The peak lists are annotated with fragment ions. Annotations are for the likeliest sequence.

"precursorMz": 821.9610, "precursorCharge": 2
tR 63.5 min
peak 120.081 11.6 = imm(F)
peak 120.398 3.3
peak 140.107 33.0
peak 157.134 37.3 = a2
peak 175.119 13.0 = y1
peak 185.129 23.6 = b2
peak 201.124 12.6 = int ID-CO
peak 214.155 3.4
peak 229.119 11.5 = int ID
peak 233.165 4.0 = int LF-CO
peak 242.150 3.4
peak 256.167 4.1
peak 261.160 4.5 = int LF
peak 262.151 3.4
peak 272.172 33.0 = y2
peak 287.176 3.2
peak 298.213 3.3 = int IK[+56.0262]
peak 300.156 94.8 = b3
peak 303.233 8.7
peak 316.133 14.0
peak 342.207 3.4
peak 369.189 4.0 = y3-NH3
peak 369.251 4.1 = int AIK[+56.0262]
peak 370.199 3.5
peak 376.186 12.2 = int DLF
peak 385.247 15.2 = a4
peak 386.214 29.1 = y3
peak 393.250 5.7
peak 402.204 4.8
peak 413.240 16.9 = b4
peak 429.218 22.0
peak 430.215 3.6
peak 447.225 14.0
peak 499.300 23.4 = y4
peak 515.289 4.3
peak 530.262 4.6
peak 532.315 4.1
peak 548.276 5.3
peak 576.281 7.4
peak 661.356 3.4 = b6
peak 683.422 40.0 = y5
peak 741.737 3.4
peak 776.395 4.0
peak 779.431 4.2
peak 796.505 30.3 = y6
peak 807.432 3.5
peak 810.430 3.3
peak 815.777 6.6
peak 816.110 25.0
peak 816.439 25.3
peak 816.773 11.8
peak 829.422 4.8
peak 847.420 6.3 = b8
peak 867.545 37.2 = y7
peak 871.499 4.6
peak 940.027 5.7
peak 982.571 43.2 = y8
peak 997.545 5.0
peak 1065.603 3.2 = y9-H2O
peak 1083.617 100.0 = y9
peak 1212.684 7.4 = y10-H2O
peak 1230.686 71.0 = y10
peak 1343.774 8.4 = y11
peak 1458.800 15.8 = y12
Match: AIDLFTDAIK[+56.0262]LNPR (prob. 90%)
Mods: propionylation on K10; Formula: C75H123N19O22; Precursor mass error: -0.9 ppm; Backbone bonds with an ion: 12 of 13; Observed mass: 1641.907 Da; Residues whose order the peaks leave open: A1-I2

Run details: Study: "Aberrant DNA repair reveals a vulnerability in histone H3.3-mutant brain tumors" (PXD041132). The sample under study is from Homo sapiens. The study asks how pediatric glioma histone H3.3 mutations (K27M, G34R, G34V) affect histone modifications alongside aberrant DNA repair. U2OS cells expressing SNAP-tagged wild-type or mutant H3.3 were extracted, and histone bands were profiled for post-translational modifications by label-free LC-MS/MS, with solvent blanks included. Sample details: strain: U2OS; material: cells (histone gel bands from total extract). Proteolytic enzyme: trypsin. The peptide ions were fragmented by HCD; the mass spectrometer was Q Exactive HF.